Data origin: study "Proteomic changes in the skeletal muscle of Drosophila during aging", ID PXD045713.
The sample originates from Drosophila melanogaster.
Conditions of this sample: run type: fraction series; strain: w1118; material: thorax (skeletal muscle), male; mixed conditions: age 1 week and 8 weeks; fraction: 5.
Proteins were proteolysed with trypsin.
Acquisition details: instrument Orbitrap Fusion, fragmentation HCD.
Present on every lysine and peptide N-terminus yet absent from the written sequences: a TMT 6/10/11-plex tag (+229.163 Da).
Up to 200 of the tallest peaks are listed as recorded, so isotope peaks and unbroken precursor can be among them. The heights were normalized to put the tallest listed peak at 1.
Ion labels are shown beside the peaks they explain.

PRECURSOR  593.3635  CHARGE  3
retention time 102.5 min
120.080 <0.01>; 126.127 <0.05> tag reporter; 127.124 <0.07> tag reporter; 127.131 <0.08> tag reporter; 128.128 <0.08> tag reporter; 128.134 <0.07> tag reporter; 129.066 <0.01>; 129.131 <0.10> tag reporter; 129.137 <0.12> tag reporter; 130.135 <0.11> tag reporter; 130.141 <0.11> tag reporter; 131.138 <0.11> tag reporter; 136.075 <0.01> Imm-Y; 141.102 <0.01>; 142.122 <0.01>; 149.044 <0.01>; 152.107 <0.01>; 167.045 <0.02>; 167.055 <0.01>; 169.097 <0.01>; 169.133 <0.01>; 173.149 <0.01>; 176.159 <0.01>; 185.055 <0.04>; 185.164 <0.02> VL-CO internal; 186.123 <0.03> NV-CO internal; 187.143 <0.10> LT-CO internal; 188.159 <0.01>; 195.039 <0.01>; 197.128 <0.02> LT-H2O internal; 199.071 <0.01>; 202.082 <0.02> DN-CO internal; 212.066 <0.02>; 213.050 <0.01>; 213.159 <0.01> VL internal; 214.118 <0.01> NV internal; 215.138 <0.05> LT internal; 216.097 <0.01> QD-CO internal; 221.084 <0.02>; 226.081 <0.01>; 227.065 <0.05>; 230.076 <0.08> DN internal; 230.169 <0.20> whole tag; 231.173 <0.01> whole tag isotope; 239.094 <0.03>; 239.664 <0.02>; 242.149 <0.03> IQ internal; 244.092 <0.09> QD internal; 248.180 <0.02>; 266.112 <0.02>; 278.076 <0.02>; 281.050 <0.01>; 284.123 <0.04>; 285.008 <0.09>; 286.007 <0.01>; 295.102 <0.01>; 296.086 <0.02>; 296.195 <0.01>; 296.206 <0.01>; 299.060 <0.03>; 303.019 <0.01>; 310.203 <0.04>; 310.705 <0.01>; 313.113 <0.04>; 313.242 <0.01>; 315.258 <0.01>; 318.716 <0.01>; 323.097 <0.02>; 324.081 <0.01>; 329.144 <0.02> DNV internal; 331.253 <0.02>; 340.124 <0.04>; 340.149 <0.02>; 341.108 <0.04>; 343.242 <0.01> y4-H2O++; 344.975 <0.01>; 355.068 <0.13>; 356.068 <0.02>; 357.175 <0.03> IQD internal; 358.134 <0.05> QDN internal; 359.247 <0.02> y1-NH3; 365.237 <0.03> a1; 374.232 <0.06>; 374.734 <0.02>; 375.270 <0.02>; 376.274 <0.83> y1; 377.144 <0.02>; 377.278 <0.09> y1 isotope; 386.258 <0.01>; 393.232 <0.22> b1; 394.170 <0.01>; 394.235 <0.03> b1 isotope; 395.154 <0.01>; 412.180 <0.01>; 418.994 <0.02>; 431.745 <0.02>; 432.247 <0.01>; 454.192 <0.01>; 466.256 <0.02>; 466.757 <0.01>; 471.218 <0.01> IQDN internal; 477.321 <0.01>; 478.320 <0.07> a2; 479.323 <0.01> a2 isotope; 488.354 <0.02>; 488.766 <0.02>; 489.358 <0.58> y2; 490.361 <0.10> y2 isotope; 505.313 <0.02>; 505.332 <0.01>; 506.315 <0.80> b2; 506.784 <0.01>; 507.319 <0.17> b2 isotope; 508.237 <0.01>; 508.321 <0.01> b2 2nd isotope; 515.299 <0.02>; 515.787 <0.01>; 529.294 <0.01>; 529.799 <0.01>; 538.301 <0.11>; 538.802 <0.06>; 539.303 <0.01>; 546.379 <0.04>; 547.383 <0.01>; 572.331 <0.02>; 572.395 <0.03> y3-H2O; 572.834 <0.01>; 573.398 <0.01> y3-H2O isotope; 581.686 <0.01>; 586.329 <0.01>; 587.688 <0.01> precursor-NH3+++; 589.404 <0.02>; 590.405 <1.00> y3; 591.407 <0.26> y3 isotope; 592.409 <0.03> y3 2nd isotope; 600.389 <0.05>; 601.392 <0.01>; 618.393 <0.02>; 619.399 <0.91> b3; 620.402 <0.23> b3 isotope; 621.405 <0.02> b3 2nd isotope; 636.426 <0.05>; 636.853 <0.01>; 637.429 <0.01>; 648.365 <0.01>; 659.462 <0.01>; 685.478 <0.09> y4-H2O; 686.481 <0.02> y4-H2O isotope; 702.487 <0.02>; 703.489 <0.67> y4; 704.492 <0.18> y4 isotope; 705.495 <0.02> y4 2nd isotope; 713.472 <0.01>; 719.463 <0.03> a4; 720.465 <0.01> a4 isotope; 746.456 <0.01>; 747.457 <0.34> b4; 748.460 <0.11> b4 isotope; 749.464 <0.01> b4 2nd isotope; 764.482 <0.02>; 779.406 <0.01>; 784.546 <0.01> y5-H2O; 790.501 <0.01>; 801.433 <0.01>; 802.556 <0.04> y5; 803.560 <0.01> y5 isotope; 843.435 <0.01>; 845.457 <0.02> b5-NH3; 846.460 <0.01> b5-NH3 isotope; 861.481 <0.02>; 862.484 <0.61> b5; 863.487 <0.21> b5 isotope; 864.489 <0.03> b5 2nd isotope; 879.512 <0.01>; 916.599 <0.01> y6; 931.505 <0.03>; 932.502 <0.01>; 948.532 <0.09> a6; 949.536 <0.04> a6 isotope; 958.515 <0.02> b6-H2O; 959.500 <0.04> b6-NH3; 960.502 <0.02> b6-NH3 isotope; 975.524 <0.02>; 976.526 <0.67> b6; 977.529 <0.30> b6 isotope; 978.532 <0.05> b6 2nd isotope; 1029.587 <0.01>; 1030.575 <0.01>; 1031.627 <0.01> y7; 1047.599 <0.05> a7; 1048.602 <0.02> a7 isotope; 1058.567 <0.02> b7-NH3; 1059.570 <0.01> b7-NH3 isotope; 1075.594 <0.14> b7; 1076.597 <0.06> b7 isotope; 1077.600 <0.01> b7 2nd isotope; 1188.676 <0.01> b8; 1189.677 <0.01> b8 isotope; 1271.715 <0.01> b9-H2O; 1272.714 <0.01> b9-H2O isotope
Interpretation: YIIQDNVLTIK (99%)
Mods: only the fixed ones; Calculated mass: 1777.0755 Da; Error: -3.8 ppm; Explained intensity: 84%; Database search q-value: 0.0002; Precursor neutral mass: 1777.069 Da